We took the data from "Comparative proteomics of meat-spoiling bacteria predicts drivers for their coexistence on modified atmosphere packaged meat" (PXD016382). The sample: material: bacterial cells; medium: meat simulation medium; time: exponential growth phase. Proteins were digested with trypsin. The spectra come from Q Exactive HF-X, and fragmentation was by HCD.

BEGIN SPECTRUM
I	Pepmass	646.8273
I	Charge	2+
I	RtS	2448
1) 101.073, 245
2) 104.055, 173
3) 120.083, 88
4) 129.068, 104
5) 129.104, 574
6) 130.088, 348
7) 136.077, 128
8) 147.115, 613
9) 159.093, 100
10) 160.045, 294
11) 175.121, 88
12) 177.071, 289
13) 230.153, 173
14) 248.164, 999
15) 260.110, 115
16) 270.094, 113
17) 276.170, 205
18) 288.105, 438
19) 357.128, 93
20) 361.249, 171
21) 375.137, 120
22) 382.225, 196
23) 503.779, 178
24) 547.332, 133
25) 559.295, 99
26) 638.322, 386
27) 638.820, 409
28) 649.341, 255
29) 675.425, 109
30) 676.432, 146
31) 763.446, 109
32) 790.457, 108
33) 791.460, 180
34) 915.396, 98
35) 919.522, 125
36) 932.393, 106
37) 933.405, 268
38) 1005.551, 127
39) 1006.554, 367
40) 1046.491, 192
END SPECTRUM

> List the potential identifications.
1) (fo)-MQSQDKWITK 90%

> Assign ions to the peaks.
imm Q at 101.073, imm M at 104.055, y1-H2O+ at 129.104, y1-NH3+ at 130.088, y1+ at 147.115, imm W at 159.093, b1+ at 160.045, y2-H2O+ at 230.153, y2+ at 248.164, a2+ at 260.110, b2-H2O+ at 270.094, b2+ at 288.105, b3-H2O+ at 357.128, y3+ at 361.249, b3+ at 375.137, y4+ at 547.332, y5+ at 675.425, y6+ at 790.457, y8+ at 1005.551

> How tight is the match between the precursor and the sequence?
Error +13.1 ppm vs. calculated m/z 646.8188.

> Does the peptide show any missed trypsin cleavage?
Number missed: 1, directly after K6.

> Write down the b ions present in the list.
b1, b2 and b3.